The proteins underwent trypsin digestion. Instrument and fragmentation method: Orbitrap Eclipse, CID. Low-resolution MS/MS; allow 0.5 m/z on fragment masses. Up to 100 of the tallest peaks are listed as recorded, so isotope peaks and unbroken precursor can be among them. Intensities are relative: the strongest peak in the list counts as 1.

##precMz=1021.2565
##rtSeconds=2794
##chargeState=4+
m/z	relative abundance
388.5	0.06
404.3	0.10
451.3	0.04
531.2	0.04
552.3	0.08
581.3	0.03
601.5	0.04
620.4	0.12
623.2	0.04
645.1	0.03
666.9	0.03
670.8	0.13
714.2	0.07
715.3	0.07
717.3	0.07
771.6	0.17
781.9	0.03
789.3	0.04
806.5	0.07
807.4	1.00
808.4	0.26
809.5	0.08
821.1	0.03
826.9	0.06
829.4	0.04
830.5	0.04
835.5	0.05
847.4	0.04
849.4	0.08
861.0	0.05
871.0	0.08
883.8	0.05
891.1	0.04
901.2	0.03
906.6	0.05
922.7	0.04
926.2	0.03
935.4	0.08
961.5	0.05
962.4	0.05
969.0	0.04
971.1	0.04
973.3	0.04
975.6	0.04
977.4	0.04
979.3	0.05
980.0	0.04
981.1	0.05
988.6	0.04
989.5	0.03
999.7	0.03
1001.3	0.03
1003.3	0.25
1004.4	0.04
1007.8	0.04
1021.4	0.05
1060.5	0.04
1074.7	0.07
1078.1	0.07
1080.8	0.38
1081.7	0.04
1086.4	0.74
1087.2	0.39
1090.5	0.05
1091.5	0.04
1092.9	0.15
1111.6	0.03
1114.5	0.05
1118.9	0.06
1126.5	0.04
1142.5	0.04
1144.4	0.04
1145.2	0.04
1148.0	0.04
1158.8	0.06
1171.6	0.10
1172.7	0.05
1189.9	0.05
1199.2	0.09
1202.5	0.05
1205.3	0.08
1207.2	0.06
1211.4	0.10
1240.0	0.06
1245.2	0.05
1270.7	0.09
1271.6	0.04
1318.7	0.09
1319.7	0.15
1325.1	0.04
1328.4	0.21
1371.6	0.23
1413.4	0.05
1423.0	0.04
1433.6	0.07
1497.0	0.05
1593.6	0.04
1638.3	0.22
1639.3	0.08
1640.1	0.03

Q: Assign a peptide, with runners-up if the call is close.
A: (tmtpro)-GTGSGGQLQDLDC(cam)SSSDDEGAAQNSTK(tmtpro)PSATK(tmtpro) (0.99)

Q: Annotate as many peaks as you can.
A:
ion	m/z
y1	451.3
y2	552.3
y5	807.4
y5²⁺	404.3
y6²⁺	620.4
y7²⁺	670.8
y9²⁺	771.6
y11²⁺	871.0
y13²⁺	935.4
y19²⁺	1245.2
y20²⁺	1325.1
b7	849.4
b9	1090.5
b11	1318.7
b12	1433.6
b21²⁺	1171.6
b24²⁺	1328.4
b25²⁺	1371.6
b27²⁺	1638.3
y5 13C	808.4
b9 13C	1091.5

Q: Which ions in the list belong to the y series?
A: y1, y2, y5, y6, y7, y9, y11, y13, y19 and y20.

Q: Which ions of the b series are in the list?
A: b7, b9, b11, b12, b21, b24, b25 and b27.

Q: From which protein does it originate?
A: Signal recognition particle receptor subunit alpha (SRPRA, P08240), residues 283 to 314.